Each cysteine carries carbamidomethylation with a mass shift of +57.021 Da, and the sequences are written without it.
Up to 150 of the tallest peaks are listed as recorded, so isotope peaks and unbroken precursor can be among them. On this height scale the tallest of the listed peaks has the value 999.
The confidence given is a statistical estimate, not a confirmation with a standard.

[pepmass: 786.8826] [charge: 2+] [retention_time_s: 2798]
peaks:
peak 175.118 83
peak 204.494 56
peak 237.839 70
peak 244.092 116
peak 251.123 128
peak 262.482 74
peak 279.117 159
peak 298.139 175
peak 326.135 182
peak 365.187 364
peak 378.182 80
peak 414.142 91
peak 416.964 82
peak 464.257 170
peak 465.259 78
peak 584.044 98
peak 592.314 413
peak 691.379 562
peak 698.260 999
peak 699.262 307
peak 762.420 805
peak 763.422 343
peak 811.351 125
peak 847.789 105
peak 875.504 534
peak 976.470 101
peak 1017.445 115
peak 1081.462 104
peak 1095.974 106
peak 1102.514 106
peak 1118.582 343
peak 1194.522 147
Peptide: [Gln->pyro-Glu]-QDVENELAVQVSMK [very high, 99%]
Elemental formula: C66H109N17O25S
Share of listed intensity explained: 76%
Protein's organism: Homo sapiens
Precursor neutral mass: 1571.751 Da
Identified fragments:
m/z 244.092: internal EN
m/z 298.139: a3
m/z 326.135: b3
m/z 365.187: y3
m/z 464.257: y4
m/z 465.259: y4 M+1
m/z 592.314: y5
m/z 691.379: y6
m/z 698.260: b6
m/z 699.262: b6 M+1
m/z 762.420: y7
m/z 763.422: y7 M+1
m/z 811.351: b7
m/z 875.504: y8
m/z 1118.582: y10

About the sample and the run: The biological material was derived from Homo sapiens. Proteins were cut into peptides with trypsin. Fragmentation = HCD.